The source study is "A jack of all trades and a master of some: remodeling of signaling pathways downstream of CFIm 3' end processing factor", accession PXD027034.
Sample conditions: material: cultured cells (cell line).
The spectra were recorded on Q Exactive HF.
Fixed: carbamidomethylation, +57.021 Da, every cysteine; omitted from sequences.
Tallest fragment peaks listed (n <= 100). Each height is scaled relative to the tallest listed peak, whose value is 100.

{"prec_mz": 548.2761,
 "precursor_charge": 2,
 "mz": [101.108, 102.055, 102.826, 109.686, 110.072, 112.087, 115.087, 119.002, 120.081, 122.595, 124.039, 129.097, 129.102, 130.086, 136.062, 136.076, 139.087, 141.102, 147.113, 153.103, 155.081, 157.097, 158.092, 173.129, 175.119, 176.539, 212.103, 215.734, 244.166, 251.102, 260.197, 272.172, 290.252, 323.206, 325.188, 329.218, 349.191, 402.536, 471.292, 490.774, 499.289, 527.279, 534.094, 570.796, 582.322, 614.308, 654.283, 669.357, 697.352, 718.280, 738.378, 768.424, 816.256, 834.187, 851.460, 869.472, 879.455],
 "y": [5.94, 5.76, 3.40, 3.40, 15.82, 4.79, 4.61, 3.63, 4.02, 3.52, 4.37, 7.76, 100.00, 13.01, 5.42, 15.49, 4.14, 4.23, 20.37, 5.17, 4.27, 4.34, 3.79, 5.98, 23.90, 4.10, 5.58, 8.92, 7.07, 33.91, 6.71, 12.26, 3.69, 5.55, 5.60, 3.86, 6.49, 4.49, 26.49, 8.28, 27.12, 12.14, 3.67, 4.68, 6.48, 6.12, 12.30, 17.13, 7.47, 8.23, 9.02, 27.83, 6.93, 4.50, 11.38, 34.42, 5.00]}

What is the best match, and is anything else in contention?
{"KTVS(ph)EPNLK": 0.99}

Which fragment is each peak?
a(1)+ (101.108); immonium E (102.055); y(1)-H2O+ (129.102); y(1)-NH3+ (130.086); y(1)+ (147.113); y(2)+ (260.197); PNL internal (325.188); b(3)+ (329.218); y(4)+ (471.292); precursor-H3PO4++ (499.289); b(5)-H3PO4+ (527.279); y(5)-H2O+ (582.322); y(6)-H3PO4+ (669.357); b(7)-H3PO4+ (738.378); y(7)-H3PO4+ (768.424); b(8)-H3PO4+ (851.460); y(8)-H3PO4+ (869.472)